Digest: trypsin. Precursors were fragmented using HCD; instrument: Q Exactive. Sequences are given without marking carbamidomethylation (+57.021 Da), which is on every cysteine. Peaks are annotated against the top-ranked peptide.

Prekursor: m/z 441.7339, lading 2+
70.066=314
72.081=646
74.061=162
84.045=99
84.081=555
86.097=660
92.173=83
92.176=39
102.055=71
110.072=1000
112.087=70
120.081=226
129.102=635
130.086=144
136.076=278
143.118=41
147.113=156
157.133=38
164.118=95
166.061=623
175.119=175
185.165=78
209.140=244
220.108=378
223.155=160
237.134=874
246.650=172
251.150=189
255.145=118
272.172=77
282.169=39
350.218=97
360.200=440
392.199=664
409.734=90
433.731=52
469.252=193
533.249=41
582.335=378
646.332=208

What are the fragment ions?
175.119 [y1 +R] | 272.172 [y2 +P] | 533.249 [y4 +M[+15.9949]N] | 646.332 [y5 +L] | 392.199 [y6(2+) +H] | 237.134 [b2 +VH] | 350.218 [b3 +L] | 255.145 [y2-NH3] | 469.252 [y4-CH4SO] | 582.335 [y5-CH4SO] | 360.200 [y6-CH4SO(2+)] | 209.140 [a2] | 409.734 [precursor-CH4SO(2+)] | 223.155 [int(HL-CO)] | 251.150 [int(HL)] | 70.066 [imm(P)] | 72.081 [imm(V)] | 86.097 [imm(L/I)] | 110.072 [imm(H)] | 112.087 [imm(R-NH3)]

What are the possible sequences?
VHLM[+15.9949]NPR
Certainty: 99%
Could also be: -

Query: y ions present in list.
y1, y2, y4, y5 and y6.

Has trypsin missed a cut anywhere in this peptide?
There are none.